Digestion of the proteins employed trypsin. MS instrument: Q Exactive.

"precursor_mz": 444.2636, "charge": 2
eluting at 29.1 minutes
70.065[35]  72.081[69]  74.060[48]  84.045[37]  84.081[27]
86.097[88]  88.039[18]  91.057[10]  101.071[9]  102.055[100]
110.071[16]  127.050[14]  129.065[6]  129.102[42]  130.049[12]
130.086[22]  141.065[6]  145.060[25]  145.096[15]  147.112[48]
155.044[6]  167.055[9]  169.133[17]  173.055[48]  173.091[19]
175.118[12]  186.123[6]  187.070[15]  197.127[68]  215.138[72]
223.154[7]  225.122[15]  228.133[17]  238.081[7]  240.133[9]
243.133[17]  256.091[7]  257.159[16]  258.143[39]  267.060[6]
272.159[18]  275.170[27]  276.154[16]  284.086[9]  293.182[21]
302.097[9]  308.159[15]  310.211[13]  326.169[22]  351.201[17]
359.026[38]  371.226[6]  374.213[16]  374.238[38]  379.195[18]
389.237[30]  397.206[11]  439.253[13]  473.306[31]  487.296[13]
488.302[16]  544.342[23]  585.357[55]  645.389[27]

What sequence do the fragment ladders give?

At charge 2+, a precursor m/z of 444.2636 gives a neutral mass of 886.513 Da.

The y series goes from the C-terminus, and its starting value is water plus a proton (19.018):
y1 147.112: +128.094 = K
y2 275.170: +128.058 = Q
y3 374.238: +99.068 = V
y4 473.306: +99.068 = V
y5 544.342: +71.036 = A
y6 645.389: +101.047 = T
Subtracting the last y ion from MH+: 242.13 = a gap that fits E + L/I, or K + N (order open)

The steps fix <gap 242.13>TAVVQK, where a mass stands for residues that they leave open.

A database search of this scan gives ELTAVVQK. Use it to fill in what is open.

Gap 242.13 -> EL (242.127)
Peptide mass: 886.512 Da (calculated).

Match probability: 99%
Ion assignments: imm V at 72.081, imm T at 74.060, imm E-H2O at 84.045, imm K-NH3 at 84.081, imm L/I at 86.097, imm Q at 101.071, a1 at 102.055, y1-H2O at 129.102, y1-NH3 at 130.086, internal-TA-CO at 145.096, y1 at 147.112, internal-TA at 173.091, a2 at 215.138, b2-H2O at 225.122, internal-VQ at 228.133, b2 at 243.133, y2-H2O at 257.159, y2-NH3 at 258.143, internal-TAV at 272.159, y2 at 275.170, b3-H2O at 326.169, y7-NH3^2+ at 371.226, y3 at 374.238, b4-H2O at 397.206, y4 at 473.306, y5 at 544.342, y6 at 645.389
Likely also present: DGEPVLEK (2+), giving b2 at 173.055, y2 at 276.154, b3 at 302.097, y3 at 389.237, y4 at 488.302, y5 at 585.357